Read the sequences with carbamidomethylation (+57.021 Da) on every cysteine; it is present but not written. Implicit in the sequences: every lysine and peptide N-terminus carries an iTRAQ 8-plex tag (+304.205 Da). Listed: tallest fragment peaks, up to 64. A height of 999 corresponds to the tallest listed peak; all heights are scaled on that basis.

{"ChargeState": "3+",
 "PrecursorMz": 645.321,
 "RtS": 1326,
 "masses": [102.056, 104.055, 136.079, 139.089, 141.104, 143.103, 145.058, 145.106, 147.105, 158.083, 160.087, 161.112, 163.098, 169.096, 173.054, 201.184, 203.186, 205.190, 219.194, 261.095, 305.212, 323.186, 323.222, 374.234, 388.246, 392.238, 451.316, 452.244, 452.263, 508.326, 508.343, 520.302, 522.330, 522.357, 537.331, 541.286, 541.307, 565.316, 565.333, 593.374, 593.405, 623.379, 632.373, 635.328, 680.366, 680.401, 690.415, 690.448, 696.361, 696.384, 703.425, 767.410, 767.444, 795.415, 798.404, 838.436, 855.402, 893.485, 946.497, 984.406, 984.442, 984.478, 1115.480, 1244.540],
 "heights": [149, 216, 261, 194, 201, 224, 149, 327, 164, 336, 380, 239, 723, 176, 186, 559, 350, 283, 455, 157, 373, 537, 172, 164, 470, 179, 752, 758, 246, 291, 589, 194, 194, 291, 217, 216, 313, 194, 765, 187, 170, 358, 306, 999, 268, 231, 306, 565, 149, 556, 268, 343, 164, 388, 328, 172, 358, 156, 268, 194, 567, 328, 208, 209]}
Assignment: SQDYGEMEPAAK 90%
Molecular formula: C69[13C]14H132N20[15N]2O28S
Explained intensity: 26%
Cleavages seen: 10 of 11
Neutral mass: 1932.941 Da
Matched peaks: 451.316 y1 | 522.357 y2 | 690.448 y4 | 392.238 b1 | 520.302 b2 | 635.328 b3 | 798.404 b4 | 855.402 b5 | 984.442 b6 | 1115.480 b7 | 1244.540 b8 | 102.056 immonium E | 104.055 immonium M | 305.212 tag ion

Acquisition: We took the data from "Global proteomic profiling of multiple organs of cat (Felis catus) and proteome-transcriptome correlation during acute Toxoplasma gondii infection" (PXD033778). Sample species: Felis catus. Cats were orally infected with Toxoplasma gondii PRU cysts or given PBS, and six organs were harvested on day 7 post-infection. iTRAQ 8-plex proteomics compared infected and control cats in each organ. Sample conditions: time: 7 days post-infection. The peptides result from digestion with trypsin. Run on TripleTOF 5600.